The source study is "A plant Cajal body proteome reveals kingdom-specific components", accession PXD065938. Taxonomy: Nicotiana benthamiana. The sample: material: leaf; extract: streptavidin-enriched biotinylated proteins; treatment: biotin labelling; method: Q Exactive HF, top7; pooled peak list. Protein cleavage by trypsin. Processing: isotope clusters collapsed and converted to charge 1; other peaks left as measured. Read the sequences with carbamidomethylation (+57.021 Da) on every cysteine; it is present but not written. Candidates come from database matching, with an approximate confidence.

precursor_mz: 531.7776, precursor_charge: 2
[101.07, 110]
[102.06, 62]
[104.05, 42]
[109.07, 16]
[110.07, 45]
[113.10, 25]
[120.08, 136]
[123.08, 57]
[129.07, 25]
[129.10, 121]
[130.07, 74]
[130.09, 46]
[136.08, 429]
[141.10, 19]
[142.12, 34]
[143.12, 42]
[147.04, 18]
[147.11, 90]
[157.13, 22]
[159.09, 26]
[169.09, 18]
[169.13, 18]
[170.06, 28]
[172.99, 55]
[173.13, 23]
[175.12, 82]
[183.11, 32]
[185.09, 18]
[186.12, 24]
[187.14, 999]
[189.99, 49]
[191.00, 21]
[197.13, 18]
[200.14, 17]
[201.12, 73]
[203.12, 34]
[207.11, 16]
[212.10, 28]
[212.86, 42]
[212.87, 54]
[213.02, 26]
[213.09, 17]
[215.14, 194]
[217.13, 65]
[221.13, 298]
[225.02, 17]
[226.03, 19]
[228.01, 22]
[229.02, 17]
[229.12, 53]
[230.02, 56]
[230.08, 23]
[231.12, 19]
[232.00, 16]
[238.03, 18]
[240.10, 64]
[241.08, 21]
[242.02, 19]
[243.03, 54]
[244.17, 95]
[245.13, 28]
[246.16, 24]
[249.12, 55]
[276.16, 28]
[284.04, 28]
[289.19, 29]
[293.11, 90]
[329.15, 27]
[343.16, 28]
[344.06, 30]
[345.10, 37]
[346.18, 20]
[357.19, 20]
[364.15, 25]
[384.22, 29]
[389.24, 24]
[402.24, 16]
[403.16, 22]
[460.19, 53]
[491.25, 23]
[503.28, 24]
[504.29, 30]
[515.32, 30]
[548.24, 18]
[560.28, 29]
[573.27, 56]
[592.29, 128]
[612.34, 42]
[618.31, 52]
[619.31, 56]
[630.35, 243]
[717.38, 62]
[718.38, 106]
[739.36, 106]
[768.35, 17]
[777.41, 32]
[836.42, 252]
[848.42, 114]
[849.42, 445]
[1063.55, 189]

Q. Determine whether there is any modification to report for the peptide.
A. The answer is no.

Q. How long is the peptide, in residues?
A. A total of 9 residues.

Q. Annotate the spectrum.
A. y(1) +K (147.11), y(2) +E (276.16), y(3) +I (389.24), y(4) +N (503.28), y(5) +D (618.31), y(6) +V (717.38), y(7) +M (848.42), b(2) +TI (215.14), b(3) +M (346.18), b(5) +VD (560.28), y(1)-H2O (129.10), y(1)-NH3 (130.09), b(2)-H2O (197.13), a(2) (187.14), int. VDN (329.15), int. DNI (343.16), int. MVDN (460.19), imm E (102.06), imm M (104.05)

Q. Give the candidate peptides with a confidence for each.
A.
- TIMVDNIEK	near certain

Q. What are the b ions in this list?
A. b2, b3 and b5.

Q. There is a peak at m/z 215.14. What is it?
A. The peak at m/z 215.14 is assigned to b(2), which represents the first 2 residues (TI), charge 1+.

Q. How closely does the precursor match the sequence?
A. Calc. m/z 531.7786, error -1.9 ppm.

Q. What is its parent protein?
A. Vesicle-associated membrane protein 714 isoform X1 (LOC104237012, A0A1U7XR09, Nicotiana sylvestris), residues 139 to 147 (shared; other genes: 2).